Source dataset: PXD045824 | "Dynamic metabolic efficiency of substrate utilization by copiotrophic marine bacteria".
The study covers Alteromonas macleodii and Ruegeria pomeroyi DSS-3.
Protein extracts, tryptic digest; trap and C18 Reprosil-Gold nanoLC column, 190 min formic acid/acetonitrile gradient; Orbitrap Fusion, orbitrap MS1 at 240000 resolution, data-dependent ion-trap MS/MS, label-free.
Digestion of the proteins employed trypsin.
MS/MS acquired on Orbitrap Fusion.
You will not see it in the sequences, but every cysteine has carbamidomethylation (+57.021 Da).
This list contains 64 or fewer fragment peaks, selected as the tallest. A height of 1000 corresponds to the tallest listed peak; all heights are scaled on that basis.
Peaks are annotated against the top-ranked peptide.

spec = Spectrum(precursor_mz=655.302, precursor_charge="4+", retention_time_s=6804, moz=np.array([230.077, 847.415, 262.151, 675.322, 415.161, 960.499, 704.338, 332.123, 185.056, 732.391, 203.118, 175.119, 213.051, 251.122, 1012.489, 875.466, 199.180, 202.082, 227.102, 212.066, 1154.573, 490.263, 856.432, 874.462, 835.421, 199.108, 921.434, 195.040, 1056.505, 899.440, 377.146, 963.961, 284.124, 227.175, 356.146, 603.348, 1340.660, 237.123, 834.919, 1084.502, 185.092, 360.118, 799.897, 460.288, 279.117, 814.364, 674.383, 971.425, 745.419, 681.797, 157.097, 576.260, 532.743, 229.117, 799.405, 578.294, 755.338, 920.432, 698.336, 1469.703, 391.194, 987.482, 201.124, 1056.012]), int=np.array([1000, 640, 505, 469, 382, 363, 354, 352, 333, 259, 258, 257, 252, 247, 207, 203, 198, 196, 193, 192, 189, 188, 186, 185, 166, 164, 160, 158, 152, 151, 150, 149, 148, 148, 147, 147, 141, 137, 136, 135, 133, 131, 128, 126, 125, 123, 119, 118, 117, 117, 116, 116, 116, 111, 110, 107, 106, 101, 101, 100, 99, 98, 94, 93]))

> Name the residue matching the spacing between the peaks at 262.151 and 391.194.
The gap amounts to 129.043; the matching residue is glutamate (E) at residue mass 129.043.

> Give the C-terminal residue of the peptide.
Arginine (R).

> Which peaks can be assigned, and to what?
175.119 (y1 +R), 262.151 (y2 +S), 391.194 (y3 +E), 490.263 (y4 +V), 603.348 (y5 +I), 732.391 (y6 +E), 847.415 (y7 +D), 960.499 (y8 +I), 1154.573 (y10 +GH), 1340.660 (y11 +W), 1469.703 (y12 +E), 799.405 (y13^2 +K), 834.919 (y14^2 +A), 899.440 (y15^2 +E), 963.961 (y16^2 +E), 1012.489 (y17^2 +P), 675.322 (y17^3), 1056.012 (y18^2 +S), 704.338 (y18^3), 230.077 (b2 +DN), 377.146 (b3 +F), 237.123 (y4-NH3^2), 212.066 (b2-H2O), 213.051 (b2-NH3), 360.118 (b3-NH3), 202.082 (a2), 157.097 (int SP-CO), 185.092 (int SP), 199.108 (int PE-CO), 201.124 (int ID-CO), 227.102 (int PE), 229.117 (int ID), 251.122 (int FM-CO), 279.117 (int FM), 356.146 (int PEE), 835.421 (y14^2 M+1), 1056.505 (y18^2 M+1)

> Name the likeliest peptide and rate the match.
DNFMSPEEAKEWGHIDEIVESR
Estimated confidence: 99%
Could also be: n/a

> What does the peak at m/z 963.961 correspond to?
That peak, m/z 963.961, is y16^2: the last 16 residues (EEAKEWGHIDEIVESR), charge 2+.

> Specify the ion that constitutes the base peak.
The peak at m/z 230.077 comes from b2, that is, the first 2 residues (DN), charge 1+.

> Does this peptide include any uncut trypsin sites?
1 skipped, after K10.